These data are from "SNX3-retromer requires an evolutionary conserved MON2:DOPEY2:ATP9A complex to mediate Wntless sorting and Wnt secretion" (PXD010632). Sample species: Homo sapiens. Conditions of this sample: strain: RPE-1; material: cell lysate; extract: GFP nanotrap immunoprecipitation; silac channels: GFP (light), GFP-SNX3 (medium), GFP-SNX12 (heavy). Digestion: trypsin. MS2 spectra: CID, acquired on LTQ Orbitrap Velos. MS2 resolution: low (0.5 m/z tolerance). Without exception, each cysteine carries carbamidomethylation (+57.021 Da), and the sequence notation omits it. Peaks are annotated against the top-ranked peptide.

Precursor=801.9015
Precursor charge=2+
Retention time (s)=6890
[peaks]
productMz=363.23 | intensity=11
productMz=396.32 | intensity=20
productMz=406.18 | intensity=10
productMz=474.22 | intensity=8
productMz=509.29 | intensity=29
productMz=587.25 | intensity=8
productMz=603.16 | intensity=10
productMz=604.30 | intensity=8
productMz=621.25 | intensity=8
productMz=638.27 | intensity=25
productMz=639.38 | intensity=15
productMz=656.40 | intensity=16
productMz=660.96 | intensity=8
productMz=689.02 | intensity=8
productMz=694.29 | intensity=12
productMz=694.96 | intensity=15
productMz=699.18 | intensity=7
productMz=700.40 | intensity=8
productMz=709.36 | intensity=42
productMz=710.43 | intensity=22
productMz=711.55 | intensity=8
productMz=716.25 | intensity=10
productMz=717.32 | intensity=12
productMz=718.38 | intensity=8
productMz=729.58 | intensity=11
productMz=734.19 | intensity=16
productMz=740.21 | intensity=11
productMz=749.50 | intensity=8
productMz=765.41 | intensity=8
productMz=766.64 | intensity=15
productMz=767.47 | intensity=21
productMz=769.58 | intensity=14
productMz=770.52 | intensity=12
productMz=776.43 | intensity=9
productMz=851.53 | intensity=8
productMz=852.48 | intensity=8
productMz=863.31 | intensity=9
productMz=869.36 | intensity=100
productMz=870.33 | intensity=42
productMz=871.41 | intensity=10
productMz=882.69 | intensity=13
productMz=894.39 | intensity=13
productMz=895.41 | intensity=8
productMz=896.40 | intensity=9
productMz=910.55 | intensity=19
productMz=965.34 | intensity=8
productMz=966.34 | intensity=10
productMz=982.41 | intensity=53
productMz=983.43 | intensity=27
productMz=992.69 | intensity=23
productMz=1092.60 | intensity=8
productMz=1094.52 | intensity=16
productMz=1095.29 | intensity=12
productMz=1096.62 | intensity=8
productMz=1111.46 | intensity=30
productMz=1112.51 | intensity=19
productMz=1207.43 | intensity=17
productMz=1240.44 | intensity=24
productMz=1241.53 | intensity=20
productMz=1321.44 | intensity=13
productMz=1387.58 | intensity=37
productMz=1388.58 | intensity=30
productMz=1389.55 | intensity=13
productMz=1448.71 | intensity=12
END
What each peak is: {"y4": 509.29, "y5": 638.27, "y6": 709.36, "y7": 869.36, "y8": 982.41, "y9": 1111.46, "y10": 1240.44, "y11": 1387.58, "y11++": 694.29, "b6": 734.19, "b7": 894.39, "b8": 965.34, "b10": 1207.43, "b12": 1448.71, "y12-H2O++": 749.50, "b4-H2O": 474.22, "b5-H2O": 603.16, "b6-H2O": 716.25, "y6 iso1": 710.43, "y7 iso1": 870.33, "b7 iso1": 895.41, "y8 iso1": 983.43, "y9 iso1": 1112.51, "y10 iso1": 1241.53, "y11 iso1": 1388.58}
Peptide candidates:
1. SQFEELCAELLQK[Label:13C(6)15N(2)] | 0.99
Monoisotopic mass: 1601.7851 Da; Mass error: +2.1 ppm; Bond coverage: 10 of 12; Protein: Heat shock protein 105 kDa (HSPH1, Q92598); Taxon: Homo sapiens; Order not shown by the fragments: S1-Q2, L11-Q12